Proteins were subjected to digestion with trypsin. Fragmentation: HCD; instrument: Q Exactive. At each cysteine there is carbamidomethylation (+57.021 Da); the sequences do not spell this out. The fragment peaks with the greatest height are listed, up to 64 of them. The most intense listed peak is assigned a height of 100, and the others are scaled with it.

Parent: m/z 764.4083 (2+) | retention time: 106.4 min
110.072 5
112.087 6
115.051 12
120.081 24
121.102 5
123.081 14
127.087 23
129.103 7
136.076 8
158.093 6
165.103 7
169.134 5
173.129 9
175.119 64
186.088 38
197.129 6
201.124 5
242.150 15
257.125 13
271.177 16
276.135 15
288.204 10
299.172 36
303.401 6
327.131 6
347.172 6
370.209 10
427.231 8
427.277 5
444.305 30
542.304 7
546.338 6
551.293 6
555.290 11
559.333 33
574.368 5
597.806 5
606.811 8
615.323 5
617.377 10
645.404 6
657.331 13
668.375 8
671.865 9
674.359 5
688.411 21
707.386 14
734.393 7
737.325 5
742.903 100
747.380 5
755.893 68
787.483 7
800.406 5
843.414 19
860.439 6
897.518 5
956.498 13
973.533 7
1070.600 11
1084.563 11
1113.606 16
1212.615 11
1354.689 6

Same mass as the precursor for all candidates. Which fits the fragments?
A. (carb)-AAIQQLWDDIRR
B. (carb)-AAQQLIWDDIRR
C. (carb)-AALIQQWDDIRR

A, that is, (carb)-AAIQQLWDDIRR. Looking at matched b and y ions, we get 16 for A, 12 for B and 12 for C.

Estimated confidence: probable
Fragment assignments: 112.09 is imm R-NH3, 115.05 is b1+, 158.09 is a2+, 175.12 is y1+, 186.09 is b2+, 242.15 is IQ internal, 257.13 is QQ internal, 271.18 is a3+, 299.17 is b3+, 370.21 is IQQ internal, 427.23 is b4+, 427.28 is y3-NH3+, 444.31 is y3+, 542.30 is y4-NH3+, 551.29 is y8++, 555.29 is b5+, 559.33 is y4+, 606.81 is y9-NH3++, 615.32 is y9++, 657.33 is y5-NH3+, 668.38 is b6+, 671.87 is y10++, 674.36 is y5+, 707.39 is y11++, 755.89 is prec-NH3++, 843.41 is y6-NH3+, 860.44 is y6+, 956.50 is y7-NH3+, 973.53 is y7+, 1084.56 is y8-NH3+, 1212.62 is y9-NH3+